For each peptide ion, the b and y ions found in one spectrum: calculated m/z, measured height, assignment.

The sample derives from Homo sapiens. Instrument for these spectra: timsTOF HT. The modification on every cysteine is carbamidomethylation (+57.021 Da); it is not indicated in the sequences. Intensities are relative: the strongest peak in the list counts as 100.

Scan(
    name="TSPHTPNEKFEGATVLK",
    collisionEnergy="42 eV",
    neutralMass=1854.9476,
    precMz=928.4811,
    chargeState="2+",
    peaks={423.199: (100, "b4"), 524.246: (88, "b5"), 588.372: (54, "y6"), 621.299: (47, "b6"), 1332.716: (72, "y12")}
)

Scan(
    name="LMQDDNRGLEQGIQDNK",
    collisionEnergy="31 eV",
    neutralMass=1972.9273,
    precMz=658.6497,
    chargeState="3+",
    peaks={261.156: (18, "y2"), 488.217: (44, "b4"), 504.241: (54, "y4"), 522.251: (28, "b9(2+)"), 617.325: (23, "y5"), 674.347: (12, "y6"), 686.352: (57, "y12(2+)"), 801.379: (34, "y14(2+)"), 857.397: (28, "b15(2+)"), 865.409: (100, "y15(2+)"), 914.418: (19, "b16(2+)"), 930.410: (23, "b8"), 930.929: (27, "y16(2+)"), 931.448: (25, "y8")}
)

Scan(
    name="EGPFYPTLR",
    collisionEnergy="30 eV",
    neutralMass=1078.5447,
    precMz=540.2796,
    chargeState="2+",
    peaks={389.251: (54, "y3"), 486.303: (100, "y4"), 649.367: (37, "y5"), 796.435: (34, "y6"), 893.488: (28, "y7")}
)

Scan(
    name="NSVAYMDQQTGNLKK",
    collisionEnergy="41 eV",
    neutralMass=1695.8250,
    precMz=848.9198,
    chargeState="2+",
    peaks={275.208: (61, "y2"), 301.151: (91, "b3"), 372.188: (84, "b4"), 535.251: (82, "b5"), 559.356: (82, "y5"), 660.404: (52, "y6"), 666.292: (38, "b6"), 788.462: (47, "y7"), 909.377: (47, "b8"), 916.521: (76, "y8"), 1031.548: (26, "y9"), 1138.483: (100, "b10"), 1162.589: (68, "y10"), 1325.652: (21, "y11"), 1396.689: (47, "y12")}
)

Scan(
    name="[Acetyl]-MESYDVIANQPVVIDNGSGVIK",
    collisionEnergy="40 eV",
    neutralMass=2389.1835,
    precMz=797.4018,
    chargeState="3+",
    peaks={260.197: (100, "y2"), 390.133: (44, "b3"), 553.196: (54, "b4"), 560.340: (39, "y6"), 599.346: (48, "y12(2+)"), 668.223: (23, "b5"), 755.915: (37, "y15(2+)"), 767.292: (61, "b6"), 789.410: (62, "y8"), 902.494: (22, "y9"), 1001.563: (37, "y10"), 1197.684: (30, "y12")}
)

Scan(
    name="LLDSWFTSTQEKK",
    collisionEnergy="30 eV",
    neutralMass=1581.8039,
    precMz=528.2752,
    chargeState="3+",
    peaks={227.175: (25, "b2"), 275.208: (94, "y2"), 532.309: (75, "y4"), 577.796: (100, "y9(2+)"), 633.357: (64, "y5"), 678.825: (28, "y11(2+)"), 720.389: (67, "y6"), 735.367: (41, "y12(2+)"), 821.436: (28, "y7"), 863.430: (38, "b7"), 968.505: (63, "y8")}
)

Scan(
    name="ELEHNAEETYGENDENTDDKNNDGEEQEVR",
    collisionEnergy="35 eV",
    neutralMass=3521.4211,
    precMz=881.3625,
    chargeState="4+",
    peaks={403.230: (52, "y3"), 476.704: (100, "b8(2+)"), 527.228: (65, "b9(2+)"), 595.258: (43, "y10(2+)"), 623.278: (54, "b5"), 637.270: (65, "b11(2+)"), 659.305: (74, "y11(2+)"), 660.331: (45, "y5"), 816.326: (47, "b14(2+)"), 823.358: (26, "b7"), 846.395: (37, "y7"), 881.877: (67, "y15(2+)"), 946.399: (63, "y16(2+)"), 952.401: (39, "b8"), 961.422: (21, "y8"), 1003.912: (54, "y17(2+)"), 1053.448: (62, "b9"), 1060.934: (35, "y18(2+)"), 1125.455: (32, "y19(2+)"), 1153.966: (32, "y20(2+)"), 1189.508: (17, "y10"), 1235.497: (25, "y21(2+)"), 1402.576: (29, "b12")}
)